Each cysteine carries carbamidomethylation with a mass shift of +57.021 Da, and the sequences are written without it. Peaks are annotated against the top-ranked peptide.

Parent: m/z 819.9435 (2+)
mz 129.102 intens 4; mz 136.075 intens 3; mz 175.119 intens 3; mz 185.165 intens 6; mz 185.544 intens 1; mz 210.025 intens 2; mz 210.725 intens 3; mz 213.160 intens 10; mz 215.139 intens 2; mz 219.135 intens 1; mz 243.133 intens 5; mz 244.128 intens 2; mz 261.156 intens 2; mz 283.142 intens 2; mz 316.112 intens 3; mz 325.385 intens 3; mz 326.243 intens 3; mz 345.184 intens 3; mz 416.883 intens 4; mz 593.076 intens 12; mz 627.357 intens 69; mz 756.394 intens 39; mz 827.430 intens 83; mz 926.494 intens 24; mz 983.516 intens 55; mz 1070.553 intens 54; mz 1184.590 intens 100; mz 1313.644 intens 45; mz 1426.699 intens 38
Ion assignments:
y1 +R: 175.119
y5: 627.357
y6 +E: 756.394
y7 +A: 827.430
y8 +V: 926.494
y9 +G: 983.516
y10 +S: 1070.553
y11 +N: 1184.590
y12 +E: 1313.644
y13 +L: 1426.699
b2 +IV: 213.160
b3 +L: 326.243
a2: 185.165
internal-LE-CO: 215.139
internal-LE: 243.133
internal-SGV: 244.128
Peptide: IVLENSGVAEPQNIR (confident)
Modifications: none
Chemical formula: C70H119N21O24
Monoisotopic mass: 1637.8737 Da
Bonds covered: 10 of 14
From protein: CobW/HypB/UreG nucleotide-binding domain-containing protein (CHLRE_09g407016v5, A0A2K3DFB7)
Position in protein: 107-121
Taxon: Chlamydomonas reinhardtii
Measured neutral mass: 1637.872 Da
Order taken from the database: I1-V2, P11-I14

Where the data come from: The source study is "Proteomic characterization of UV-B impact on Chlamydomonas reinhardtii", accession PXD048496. Organism: Chlamydomonas reinhardtii. Recorded for this sample: material: cells, membrane-enriched pellet; treatment: UV-B; time: 16 h; medium: High Salt Medium. Enzyme: trypsin. The instrument in this experiment was Q Exactive HF.